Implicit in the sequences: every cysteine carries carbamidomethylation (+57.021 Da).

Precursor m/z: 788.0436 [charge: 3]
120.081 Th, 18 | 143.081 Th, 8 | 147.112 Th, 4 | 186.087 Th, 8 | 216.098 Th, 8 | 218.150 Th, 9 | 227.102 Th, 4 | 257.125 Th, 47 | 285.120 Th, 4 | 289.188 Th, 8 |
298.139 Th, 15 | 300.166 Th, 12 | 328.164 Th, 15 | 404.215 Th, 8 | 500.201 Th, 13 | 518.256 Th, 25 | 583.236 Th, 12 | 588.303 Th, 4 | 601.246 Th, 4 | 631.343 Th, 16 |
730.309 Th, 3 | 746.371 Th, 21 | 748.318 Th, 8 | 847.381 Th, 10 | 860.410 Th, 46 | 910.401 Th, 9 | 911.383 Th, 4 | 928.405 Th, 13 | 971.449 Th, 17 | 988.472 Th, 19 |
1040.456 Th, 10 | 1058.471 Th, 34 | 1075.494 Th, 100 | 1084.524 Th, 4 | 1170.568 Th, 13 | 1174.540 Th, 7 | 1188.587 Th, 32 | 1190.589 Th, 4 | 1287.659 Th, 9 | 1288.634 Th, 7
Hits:
  AANAPEASDTFVLSQNDINDAAK (99%)
Bond coverage: 16 of 22
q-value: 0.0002
Protein match: Coatomer subunit gamma (LOC113502389, A0A7E5WGA9)
Protein's organism: Trichoplusia ni
Residues the ladder does not order: P5-T10
Annotated peaks: 120.081 (imm F), 143.081 (b2), 147.112 (y1), 186.087 (int(AN)), 216.098 (int(SQ)), 218.150 (y2), 227.102 (int(PE)), 257.125 (b3), 289.188 (y3), 298.139 (int(APE)), 300.166 (a4), 328.164 (b4), 404.215 (y4), 500.201 (int(PEASD)), 518.256 (y5), 601.246 (int(PEASDT)), 631.343 (y6), 746.371 (y7), 860.410 (y8), 910.401 (b10-H2O), 911.383 (b10-NH3), 928.405 (b10), 971.449 (y9-NH3), 988.472 (y9), 1058.471 (y10-NH3), 1075.494 (y10), 1170.568 (y11-H2O), 1174.540 (b12), 1188.587 (y11), 1287.659 (y12)

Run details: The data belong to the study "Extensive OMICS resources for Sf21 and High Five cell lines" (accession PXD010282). Species listed for the study: Spodoptera frugiperda and Trichoplusia ni. Sample details: strain: High Five; material: cells; extract: tryptic peptides, high pH reversed-phase prefractionated; method: MaxQuant Andromeda peak list, HCD FTMS. The protease used was trypsin. Fragment m/z values are singly charged equivalents where a charge could be assigned, and as recorded otherwise.